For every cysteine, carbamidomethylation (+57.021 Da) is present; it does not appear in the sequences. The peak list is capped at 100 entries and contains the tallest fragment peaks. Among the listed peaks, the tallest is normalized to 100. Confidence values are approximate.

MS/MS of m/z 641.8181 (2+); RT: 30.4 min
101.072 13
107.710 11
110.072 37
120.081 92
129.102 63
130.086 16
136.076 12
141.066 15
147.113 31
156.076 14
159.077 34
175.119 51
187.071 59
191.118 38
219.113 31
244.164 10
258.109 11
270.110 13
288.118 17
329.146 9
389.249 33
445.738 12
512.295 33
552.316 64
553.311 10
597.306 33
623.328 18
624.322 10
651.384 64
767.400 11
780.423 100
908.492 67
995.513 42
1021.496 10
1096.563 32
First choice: GETSQEVYTLR
Estimated confidence: 99%
Mods: none
Chemical formula: C54H87N15O21
Calculated mass: 1281.6201 Da
Bonds covered: 8 of 10
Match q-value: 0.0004
Protein: Histidine--tRNA ligase (hisS, Q0RDU0)
Residues: 60-70
Organism: Frankia alni
Measured neutral mass: 1281.622 Da
Stretches of unproven order: G1-E2, T9-L10
Fragment annotation: y(1) 175.119 | y(3) 389.249 | y(4) 552.316 | y(5) 651.384 | y(6) 780.423 | y(7) 908.492 | y(8) 995.513 | y(9) 1096.563 | b(2) 187.071 | b(3) 288.118 | y(7)-18^2 445.738 | b(3)-18 270.110 | a(2) 159.077 | QE internal 258.109 | imm(Q) 101.072 | imm(Y) 136.076

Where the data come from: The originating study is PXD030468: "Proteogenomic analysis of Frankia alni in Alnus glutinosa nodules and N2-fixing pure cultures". The analysed material came from Frankia alni. Pellets lysed in LDS buffer with bead-beating, short SDS-PAGE, single-band in-gel reduction, iodoacetamide alkylation and trypsin digestion. NanoLC C18 60 min gradient on a Q Exactive HF, Top20 data-dependent acquisition, spectral counting. Conditions of this sample: strain: ACN14a. Peptides were produced with trypsin as the protease. Instrument used: Q Exactive HF.